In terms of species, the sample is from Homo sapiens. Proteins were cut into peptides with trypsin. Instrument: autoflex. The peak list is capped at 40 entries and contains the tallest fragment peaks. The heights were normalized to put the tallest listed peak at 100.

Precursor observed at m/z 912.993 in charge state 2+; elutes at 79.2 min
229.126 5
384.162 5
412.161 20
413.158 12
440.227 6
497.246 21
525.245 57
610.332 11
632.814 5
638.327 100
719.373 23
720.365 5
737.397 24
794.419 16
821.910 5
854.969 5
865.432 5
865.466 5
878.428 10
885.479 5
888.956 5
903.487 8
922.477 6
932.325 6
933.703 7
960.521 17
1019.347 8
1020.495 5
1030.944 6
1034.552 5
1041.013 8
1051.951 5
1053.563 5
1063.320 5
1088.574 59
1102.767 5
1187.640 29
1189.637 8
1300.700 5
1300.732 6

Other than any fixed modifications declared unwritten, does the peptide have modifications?
Yes, namely cyclisation to pyroglutamate on the N-terminus and carbamidomethylation on C13.

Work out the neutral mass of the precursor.
1823.971 Da = 2 × (m/z − 1.00728).

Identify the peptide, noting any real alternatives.
[Gln->pyro-Glu]-QHYLLVGAGAIGC[Carbamidomethyl]ELLK (near certain, 99%)

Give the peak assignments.
384.162: a(3) | 412.161: b(3) | 497.246: a(4) | 525.245: b(4) | 610.332: a(5) | 638.327: b(5) | 719.373: y(6) | 720.365: b(6)-NH3 | 737.397: b(6) | 794.419: b(7) | 865.466: b(8) | 885.479: y(8)-H2O | 903.487: y(8) | 922.477: b(9) | 960.521: y(9) | 1088.574: y(11) | 1187.640: y(12) | 1300.732: y(13)

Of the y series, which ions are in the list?
y6, y8, y9, y11, y12 and y13.

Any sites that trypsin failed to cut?
None were missed.